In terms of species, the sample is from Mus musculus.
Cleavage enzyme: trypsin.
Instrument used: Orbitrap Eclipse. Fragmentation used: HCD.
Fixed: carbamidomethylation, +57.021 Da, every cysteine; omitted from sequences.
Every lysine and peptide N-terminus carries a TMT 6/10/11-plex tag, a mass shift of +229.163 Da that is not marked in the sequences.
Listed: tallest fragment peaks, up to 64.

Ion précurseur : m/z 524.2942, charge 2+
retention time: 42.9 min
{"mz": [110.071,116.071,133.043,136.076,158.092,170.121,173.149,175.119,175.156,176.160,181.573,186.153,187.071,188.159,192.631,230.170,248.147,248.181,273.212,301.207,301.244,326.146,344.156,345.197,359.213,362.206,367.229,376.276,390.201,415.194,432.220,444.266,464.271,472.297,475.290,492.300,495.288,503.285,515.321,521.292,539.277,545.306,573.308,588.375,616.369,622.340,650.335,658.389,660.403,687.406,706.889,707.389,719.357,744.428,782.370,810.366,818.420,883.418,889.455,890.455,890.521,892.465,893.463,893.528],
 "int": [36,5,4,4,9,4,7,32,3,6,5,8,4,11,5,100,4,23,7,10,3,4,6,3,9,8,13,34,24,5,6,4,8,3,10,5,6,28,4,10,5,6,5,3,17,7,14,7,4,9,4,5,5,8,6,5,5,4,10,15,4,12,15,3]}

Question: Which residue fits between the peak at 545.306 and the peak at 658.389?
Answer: The spacing comes out at 113.083. That corresponds to leucine or isoleucine (L/I), residue mass 113.084.

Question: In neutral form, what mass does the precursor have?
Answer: Using (m/z − 1.00728) × 2, the mass is 1046.574 Da.

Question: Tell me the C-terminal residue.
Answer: Arginine, R.

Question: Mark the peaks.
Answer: 175.119 [y1] | 432.220 [y4] | 545.306 [y5] | 658.389 [y6] | 390.201 [b1] | 503.285 [b2] | 616.369 [b3] | 687.406 [b4] | 744.428 [b5] | 158.092 [y1-NH3] | 344.156 [y3-NH3] | 415.194 [y4-NH3] | 362.206 [a1] | 475.290 [a2] | 588.375 [a3] | 133.043 [imm. C(cam)] | 230.170 [whole tag]

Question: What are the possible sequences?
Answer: CLIAGER (0.99)
Probably mixed in: AYGECTHFK, 3+, precursor 524.27. Ions: 376.276 [y1] | 464.271 [b2] | 521.292 [b3] | 650.335 [b4] | 660.403 [y3] | 810.366 [b5]